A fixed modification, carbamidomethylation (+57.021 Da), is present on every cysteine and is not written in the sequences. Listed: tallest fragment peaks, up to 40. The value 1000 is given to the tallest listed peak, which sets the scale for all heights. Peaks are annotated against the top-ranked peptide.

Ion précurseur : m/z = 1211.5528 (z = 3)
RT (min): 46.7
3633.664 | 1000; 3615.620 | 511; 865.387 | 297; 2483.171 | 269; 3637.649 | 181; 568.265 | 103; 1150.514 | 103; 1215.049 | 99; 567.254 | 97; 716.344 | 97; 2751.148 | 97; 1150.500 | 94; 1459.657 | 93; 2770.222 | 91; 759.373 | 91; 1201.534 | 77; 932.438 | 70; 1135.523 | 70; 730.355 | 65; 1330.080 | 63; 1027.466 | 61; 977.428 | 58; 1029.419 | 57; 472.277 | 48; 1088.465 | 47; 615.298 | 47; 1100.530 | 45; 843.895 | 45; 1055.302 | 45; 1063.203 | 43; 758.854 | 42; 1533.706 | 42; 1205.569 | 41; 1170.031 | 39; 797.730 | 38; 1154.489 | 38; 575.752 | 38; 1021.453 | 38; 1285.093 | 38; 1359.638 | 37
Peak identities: 865.387 -> y(7), 2483.171 -> b(24), 567.254 -> y(4), 716.344 -> b(7), 1150.500 -> y(10), 2770.222 -> y(26), 1135.523 -> b(12), 730.355 -> y(13)++, 615.298 -> b(6), 758.854 -> y(14)++, 1205.569 -> precursor-H2O+++, 575.752 -> y(10)++
Proposed peptides:
1) VTDAIDTFGGGTANLM[Oxidation]NVCYGPLVNGNPNSPYCK [strong, 90%]
Modifications: oxidation on M16; Elemental formula: C155H238N42O53S3; Precursor mass error: -0.4 ppm; Explained intensity: 28%; Cleavages seen: 9 of 33; Source protein: TonB-dependent receptor (CCNA_02910, A0A0H3CBS1); Observed mass: 3631.637 Da; Order not shown by the fragments: V1-D6, G9-T12, A13-Y20, P22-V24, N25-N27, P28-S30, P31-K34

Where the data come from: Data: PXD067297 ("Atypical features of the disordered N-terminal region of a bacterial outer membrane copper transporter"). The sample analysed here came from Caulobacter vibrioides NA1000. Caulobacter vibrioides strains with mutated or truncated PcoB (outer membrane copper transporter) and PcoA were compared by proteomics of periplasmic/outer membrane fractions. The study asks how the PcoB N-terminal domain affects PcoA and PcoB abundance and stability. Protein cleavage by trypsin. The measurements were made on timsTOF Pro.